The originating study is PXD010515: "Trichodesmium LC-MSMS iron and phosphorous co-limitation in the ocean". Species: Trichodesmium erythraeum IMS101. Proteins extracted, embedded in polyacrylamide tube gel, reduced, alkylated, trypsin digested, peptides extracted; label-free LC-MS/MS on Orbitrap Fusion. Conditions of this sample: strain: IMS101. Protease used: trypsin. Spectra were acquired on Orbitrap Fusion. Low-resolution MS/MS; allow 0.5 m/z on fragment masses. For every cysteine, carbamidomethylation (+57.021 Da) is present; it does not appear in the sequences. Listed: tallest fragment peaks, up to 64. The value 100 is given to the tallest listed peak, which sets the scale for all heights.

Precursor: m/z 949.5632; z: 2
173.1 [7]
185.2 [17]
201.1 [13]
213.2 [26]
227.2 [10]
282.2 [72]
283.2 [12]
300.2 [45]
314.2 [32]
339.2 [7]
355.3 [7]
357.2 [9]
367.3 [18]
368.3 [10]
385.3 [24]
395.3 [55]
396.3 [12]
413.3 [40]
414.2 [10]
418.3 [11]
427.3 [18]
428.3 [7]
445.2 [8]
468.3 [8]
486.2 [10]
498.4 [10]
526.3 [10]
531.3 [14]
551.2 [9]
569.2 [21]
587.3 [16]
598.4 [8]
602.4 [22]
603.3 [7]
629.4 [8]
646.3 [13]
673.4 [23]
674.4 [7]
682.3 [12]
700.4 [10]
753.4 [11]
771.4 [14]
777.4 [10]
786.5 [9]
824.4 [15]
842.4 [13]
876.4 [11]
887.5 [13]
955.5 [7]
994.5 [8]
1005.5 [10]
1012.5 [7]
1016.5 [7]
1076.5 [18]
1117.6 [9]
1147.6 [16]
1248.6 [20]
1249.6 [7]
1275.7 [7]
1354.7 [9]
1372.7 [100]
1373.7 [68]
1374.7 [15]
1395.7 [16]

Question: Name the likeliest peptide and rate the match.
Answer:
* IVSLIPSATETIAALGLTK | 0.99

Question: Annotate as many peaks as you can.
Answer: 185.2 = a2, 213.2 = b2, 282.2 = b3-H2O, 300.2 = b3, 385.3 = a4, 395.3 = b4-H2O, 396.3 = b4-H2O 13C, 413.3 = b4, 414.2 = b4 13C, 418.3 = y4, 498.4 = a5, 526.3 = b5, 531.3 = y5, 602.4 = y6, 603.3 = y6 13C, 629.4 = y13-H2O^2, 673.4 = y7, 674.4 = y7 13C, 786.5 = y8, 887.5 = y9, 994.5 = b10-NH3, 1016.5 = y10, 1117.6 = y11, 1275.7 = y13, 1372.7 = y14, 1373.7 = y14 13C

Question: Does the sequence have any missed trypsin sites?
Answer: None were missed.

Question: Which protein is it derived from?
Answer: Periplasmic binding protein (Tery_3943, Q10XQ2), residues 9 to 27.